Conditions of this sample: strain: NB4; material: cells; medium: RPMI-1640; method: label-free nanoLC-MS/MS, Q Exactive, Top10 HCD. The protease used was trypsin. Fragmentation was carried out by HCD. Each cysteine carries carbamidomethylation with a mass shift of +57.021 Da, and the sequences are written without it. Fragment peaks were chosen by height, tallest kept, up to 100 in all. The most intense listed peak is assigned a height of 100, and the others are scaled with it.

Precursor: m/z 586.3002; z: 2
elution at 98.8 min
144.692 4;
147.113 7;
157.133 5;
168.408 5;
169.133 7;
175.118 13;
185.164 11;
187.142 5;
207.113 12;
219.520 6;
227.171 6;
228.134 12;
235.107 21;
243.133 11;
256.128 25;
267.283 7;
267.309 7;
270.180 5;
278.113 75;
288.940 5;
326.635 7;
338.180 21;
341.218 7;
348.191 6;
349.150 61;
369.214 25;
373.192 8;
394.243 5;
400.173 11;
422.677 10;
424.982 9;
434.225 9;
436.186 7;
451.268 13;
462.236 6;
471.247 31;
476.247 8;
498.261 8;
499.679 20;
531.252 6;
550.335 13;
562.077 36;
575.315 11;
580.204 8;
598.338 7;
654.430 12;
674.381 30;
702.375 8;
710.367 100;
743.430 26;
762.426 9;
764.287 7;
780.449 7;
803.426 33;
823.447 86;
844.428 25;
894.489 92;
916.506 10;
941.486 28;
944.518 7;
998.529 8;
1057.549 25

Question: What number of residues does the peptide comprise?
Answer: 9 residues long.

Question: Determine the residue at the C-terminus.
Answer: Arginine [R].

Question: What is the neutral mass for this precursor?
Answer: The calculation (m/z − 1.00728) × 2 returns 1170.586 Da.

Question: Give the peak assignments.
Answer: 175.118 y1, 207.113 internal YA-CO, 235.107 internal YA, 278.113 b2, 338.180 y2, 348.191 internal YAL, 349.150 b3, 373.192 internal LCV, 451.268 y3, 462.236 b4, 550.335 y4, 710.367 y5, 823.447 y6, 894.489 y7, 1057.549 y8

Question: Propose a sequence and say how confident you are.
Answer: (+43.01)-AYALCVLYR
Match confidence: very high

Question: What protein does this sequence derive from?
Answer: Phosphatidylinositol 3,4,5-trisphosphate 5-phosphatase 1 (INPP5D, Q92835), residues 39 to 47.

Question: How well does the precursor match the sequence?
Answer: From the calculated m/z, 586.3001, an error of +0.2 ppm follows.

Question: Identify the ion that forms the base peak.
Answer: Peak m/z 710.367 -> y5: the last 5 residues (CVLYR), charge 1+.